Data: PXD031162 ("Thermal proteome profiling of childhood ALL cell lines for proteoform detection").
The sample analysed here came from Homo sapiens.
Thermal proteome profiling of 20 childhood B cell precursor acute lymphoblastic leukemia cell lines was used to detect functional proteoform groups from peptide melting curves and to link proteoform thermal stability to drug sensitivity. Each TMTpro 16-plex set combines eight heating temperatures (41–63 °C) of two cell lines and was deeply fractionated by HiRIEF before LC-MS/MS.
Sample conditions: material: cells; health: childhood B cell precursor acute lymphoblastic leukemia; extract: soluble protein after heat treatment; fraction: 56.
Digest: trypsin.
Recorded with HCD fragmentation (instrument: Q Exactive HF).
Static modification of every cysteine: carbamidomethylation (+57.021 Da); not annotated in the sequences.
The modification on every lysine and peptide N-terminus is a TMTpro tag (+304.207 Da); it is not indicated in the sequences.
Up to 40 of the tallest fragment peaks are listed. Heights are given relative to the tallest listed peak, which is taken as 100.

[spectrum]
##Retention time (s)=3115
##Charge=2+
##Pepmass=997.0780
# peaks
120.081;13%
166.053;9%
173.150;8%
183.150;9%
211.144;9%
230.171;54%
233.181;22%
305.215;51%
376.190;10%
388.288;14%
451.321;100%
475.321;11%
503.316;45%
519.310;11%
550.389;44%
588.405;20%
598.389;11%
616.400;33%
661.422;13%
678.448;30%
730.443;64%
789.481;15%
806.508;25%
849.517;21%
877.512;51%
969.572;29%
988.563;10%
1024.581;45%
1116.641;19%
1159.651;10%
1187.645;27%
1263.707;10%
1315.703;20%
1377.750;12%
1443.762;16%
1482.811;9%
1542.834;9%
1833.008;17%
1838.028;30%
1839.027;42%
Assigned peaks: 451.321 = y1 +K, 550.389 = y2 +V, 678.448 = y3 +Q, 806.508 = y4 +Q, 969.572 = y5 +Y, 1116.641 = y6 +F, 1263.707 = y7 +F, 1377.750 = y8 +N, 503.316 = b2 +PT, 616.400 = b3 +L, 730.443 = b4 +N, 877.512 = b5 +F, 1024.581 = b6 +F, 1187.645 = b7 +Y, 1315.703 = b8 +Q, 1443.762 = b9 +Q, 1542.834 = b10 +V, 661.422 = y3-17, 789.481 = y4-17, 598.389 = b3-18, 475.321 = a2, 588.405 = a3, 849.517 = a5, 1159.651 = a7, 988.563 = prec-17(2+), 120.081 = imm(F), 305.215 = cleaved tag
Best hit: PTLNFFYQQVK
Confidence in the match: 0.99
Close rivals: none found
Chemical formula: C83[13C]14H147N17[15N]4O23 | Monoisotopic mass: 1992.1330 Da | Matched intensity: 76% | Backbone bonds with an ion: 9 of 10 | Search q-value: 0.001 | Protein: Focal adhesion kinase 1 (PTK2, Q05397) | Protein positions: 142-152 | Protein's organism: Homo sapiens | Measured neutral mass: 1992.141 Da